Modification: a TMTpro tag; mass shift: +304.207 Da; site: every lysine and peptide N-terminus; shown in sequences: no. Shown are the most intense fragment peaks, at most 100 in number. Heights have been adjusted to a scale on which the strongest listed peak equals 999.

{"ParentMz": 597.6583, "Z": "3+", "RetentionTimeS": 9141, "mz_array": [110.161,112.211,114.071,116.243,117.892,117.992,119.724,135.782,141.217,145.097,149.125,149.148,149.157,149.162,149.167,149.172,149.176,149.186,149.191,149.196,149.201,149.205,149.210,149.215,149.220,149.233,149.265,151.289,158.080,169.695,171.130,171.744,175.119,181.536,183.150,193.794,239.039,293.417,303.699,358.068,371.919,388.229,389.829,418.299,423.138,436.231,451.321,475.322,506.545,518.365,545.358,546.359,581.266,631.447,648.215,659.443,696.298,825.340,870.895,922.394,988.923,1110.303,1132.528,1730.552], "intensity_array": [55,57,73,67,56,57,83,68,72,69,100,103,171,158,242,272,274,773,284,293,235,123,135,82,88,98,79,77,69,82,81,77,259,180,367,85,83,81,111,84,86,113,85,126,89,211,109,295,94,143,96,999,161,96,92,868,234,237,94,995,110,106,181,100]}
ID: LGALPLPEDNYER (firm)
PTMs: only the fixed ones | Formula: C74[13C]7H128N18[15N]2O25 | Mass error: -0.2 ppm | Cleavages seen: 9 of 12 | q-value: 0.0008 | Observed mass: 1789.953 Da | Order not fixed by the main ion series: P5-L6, N10-E12
Fragment assignments: y1 (175.119), b1 (418.299), b2 (475.322), a3 (518.365), b3 (546.359), y4 (581.266), a4 (631.447), b4 (659.443), y5 (696.298), y6 (825.340), y7 (922.394), y9 (1132.528)

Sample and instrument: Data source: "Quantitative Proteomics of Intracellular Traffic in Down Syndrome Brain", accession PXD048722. The analysed material came from Mus musculus. Recorded for this sample: strain: Ts65Dn x B6C3F1 offspring; material: cerebral cortex synaptic fraction; extract: Triton-insoluble synaptic fraction. The digesting enzyme was trypsin. The peptides were measured on Orbitrap Fusion.